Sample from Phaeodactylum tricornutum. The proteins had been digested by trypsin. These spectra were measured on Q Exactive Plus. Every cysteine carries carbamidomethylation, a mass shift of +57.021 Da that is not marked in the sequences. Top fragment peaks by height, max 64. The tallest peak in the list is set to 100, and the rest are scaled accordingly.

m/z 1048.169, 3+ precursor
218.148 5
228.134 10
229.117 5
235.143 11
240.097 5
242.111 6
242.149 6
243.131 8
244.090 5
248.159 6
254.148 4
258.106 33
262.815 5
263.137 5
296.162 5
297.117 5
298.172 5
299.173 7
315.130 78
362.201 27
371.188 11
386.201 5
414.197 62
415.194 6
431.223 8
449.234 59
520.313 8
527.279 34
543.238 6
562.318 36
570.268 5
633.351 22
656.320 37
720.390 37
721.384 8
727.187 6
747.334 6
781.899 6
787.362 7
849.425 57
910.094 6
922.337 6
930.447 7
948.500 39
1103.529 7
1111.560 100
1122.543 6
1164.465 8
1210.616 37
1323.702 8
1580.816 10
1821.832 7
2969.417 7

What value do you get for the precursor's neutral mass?
The value is 3141.485 Da, the product of (m/z − 1.00728) and 3.

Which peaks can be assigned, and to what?
  248.159 y2 +TK
  362.201 y3 +N
  449.234 y4 +S
  562.318 y5 +L
  633.351 y6 +A
  720.390 y7 +S
  849.425 y8 +E
  948.500 y9 +V
  1111.560 y10 +Y
  1210.616 y11 +V
  1323.702 y12 +L
  1580.816 y14 +QE
  315.130 b3 +DAQ
  414.197 b4 +V
  527.279 b5 +L
  656.320 b6 +E
  787.362 b7 +M
  431.223 y4-H2O
  781.899 y14-H2O^2
  297.117 b3-H2O
  386.201 a4
  228.134 internal-QV
  229.117 internal-VE
  235.143 internal-VY-CO
  240.097 internal-QE-H2O
  242.149 internal-IQ
  243.131 internal-LE
  258.106 internal-QE
  263.137 internal-VY
  371.188 internal-IQE

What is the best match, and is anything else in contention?
#1 DAQVLEMDGNFDNIQELVYVESALSNTK, 99%

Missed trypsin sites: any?
No.

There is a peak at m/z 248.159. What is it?
The signal at m/z 248.159 is annotated y2: the last 2 residues (TK), charge 1+.